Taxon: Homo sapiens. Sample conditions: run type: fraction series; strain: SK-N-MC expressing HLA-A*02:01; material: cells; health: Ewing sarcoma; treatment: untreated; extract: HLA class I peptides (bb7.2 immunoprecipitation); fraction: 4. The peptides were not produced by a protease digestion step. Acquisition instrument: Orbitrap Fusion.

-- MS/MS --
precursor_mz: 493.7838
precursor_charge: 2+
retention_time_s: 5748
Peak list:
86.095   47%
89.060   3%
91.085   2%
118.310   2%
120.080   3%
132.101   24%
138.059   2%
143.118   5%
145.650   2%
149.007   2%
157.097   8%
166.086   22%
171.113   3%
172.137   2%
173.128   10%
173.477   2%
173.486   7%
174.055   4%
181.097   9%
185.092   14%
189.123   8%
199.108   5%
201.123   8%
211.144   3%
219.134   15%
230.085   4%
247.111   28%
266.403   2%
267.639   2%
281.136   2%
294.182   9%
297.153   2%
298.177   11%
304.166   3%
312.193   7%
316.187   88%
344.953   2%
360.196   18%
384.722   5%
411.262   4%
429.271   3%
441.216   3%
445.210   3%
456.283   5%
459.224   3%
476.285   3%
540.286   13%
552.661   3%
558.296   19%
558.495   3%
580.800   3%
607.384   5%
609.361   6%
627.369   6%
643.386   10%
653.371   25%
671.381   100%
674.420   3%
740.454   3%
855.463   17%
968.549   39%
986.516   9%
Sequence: VM[Oxidation]IPTLPSI
Certainty: 99%
Lower-ranked matches: -
Mods: oxidation on M2
Theoretical neutral mass: 985.5518 Da
Backbone bonds with an ion: 6 of 8
Source protein: Serine/threonine-protein kinase ATR (ATR, Q13535)
Species: Homo sapiens
Precursor neutral mass: 985.553 Da
Order not fixed by the main ion series: V1-M2, P4-T5
Annotation:
- L/I immonium, 86.095
- y1, 132.101
- int(PS-CO), 157.097
- int(PT-CO), 171.113
- int(PT-H2O), 181.097
- int(PS), 185.092
- int(PT), 199.108
- y2-H2O, 201.123
- int(IP), 211.144
- y2, 219.134
- b2, 247.111
- int(IPT-H2O), 294.182
- y3-H2O, 298.177
- int(IPT), 312.193
- y3, 316.187
- b3, 360.196
- y4-H2O, 411.262
- y4, 429.271
- int(M[Oxidation]IPT), 459.224
- b5-H2O, 540.286
- b5, 558.296
- b6-CH4SO, 607.384
- y6-H2O, 609.361
- y6, 627.369
- a6, 643.386
- b6-H2O, 653.371
- b6, 671.381
- y7, 740.454
- b8, 855.463